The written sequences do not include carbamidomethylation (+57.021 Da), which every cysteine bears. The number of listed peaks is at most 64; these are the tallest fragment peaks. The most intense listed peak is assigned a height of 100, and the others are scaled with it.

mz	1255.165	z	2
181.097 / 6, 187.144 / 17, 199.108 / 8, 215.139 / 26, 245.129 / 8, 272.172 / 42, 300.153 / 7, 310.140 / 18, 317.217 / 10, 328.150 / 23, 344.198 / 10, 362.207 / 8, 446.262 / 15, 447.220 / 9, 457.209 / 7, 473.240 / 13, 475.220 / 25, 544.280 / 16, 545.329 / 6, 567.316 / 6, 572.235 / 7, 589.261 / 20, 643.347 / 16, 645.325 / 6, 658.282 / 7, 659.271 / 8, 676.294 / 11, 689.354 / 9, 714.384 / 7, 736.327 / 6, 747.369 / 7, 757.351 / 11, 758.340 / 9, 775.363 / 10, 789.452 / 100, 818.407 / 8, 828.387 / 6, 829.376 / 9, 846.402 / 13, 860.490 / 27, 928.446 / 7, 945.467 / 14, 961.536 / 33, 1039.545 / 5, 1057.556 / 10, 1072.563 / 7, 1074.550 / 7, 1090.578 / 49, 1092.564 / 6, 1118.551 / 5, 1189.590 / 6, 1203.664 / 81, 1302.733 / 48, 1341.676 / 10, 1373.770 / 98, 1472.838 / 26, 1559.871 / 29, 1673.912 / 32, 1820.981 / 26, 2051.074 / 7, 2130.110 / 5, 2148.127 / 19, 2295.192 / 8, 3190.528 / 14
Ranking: {"TLFPTEFNSVAVIETAPFVEAVK": 0.99}
Mods: none; Calculated mass: 2508.3152 Da; Cleavages seen: 17 of 22; Protein's organism: Streptomyces rimosus; Measured neutral mass: 2508.315 Da
Peaks accounted for:
* 317.217 = y3
* 446.262 = y4
* 545.329 = y5
* 789.452 = y7
* 860.490 = y8
* 961.536 = y9
* 1090.578 = y10
* 1203.664 = y11
* 1302.733 = y12
* 1373.770 = y13
* 1472.838 = y14
* 1559.871 = y15
* 1673.912 = y16
* 1820.981 = y17
* 2051.074 = y19
* 2148.127 = y20
* 2295.192 = y21
* 215.139 = b2
* 362.207 = b3
* 689.354 = b6
* 1072.563 = y10-H2O
* 2130.110 = y20-H2O
* 344.198 = b3-H2O
* 818.407 = b7-H2O
* 1118.551 = b10-H2O
* 1189.590 = b11-H2O
* 187.144 = a2
* 181.097 = int. PT-H2O
* 199.108 = int. PT
* 245.129 = int. FP
* 300.153 = int. VEA
* 310.140 = int. PTE-H2O
* 328.150 = int. PTE
* 473.240 = int. PFVE
* 475.220 = int. FPTE
* 544.280 = int. PFVEA
* 589.261 = int. PTEFN
* 643.347 = int. PFVEAV
* 676.294 = int. PTEFNS

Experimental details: The sample is from Streptomyces rimosus subsp. rimosus. Sample conditions: material: cells. Proteins were subjected to digestion with trypsin. Instrument for these spectra: Q Exactive HF. These are deconvoluted peaks, so an ion of higher charge, the precursor included, can appear at its 1+ m/z.